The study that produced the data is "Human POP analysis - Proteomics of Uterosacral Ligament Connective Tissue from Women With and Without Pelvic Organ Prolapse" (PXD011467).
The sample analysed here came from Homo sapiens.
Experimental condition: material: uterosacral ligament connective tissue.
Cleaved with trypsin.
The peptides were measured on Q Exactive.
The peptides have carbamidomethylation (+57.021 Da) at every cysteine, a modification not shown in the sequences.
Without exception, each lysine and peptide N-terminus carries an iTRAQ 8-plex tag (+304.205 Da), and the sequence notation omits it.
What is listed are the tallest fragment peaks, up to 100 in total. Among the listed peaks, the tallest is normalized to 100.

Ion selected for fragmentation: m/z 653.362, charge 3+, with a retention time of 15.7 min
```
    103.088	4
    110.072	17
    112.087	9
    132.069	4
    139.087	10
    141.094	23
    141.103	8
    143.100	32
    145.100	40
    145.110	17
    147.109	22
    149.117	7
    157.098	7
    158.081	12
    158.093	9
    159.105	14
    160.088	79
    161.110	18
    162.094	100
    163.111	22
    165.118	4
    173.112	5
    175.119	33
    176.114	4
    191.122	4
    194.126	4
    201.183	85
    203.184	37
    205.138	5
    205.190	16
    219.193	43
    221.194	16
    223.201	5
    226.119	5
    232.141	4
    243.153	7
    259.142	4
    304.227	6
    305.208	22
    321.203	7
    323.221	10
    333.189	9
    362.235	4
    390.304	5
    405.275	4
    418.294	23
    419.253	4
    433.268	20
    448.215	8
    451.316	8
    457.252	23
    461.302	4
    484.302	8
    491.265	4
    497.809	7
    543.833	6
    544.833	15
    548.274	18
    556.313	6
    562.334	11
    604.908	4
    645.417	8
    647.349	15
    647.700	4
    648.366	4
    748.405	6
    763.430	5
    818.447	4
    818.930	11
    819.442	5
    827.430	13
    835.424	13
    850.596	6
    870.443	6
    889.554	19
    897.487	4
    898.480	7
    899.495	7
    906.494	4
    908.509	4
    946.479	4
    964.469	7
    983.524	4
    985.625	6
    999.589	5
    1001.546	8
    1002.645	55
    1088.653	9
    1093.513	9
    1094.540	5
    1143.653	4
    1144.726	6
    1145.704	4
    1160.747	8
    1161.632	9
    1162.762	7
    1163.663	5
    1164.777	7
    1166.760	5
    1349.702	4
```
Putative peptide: QKQ[+0.9840]ESTVGGGTTR
Estimated probability: 0.90
Modifications: deamidation on Q3
Calculated monoisotopic mass: 1957.0690 Da
Bonds covered: 9 of 12
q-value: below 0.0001
Protein match: Collagen alpha-1(XIV) chain (COL14A1, Q05707)
Measured neutral mass: 1957.064 Da
Labelled peaks: 112.09 = R-NH3 immonium, 158.09 = y(1)-NH3, 175.12 = y(1), 259.14 = y(2)-NH3, 405.28 = a(1), 433.27 = b(1), 491.27 = y(5), 497.81 = b(3)^2, 548.27 = y(6), 562.33 = b(4)^2, 647.35 = y(7), 647.70 = p-NH3^3, 748.41 = y(8), 835.42 = y(9), 964.47 = y(10), 1093.51 = y(11)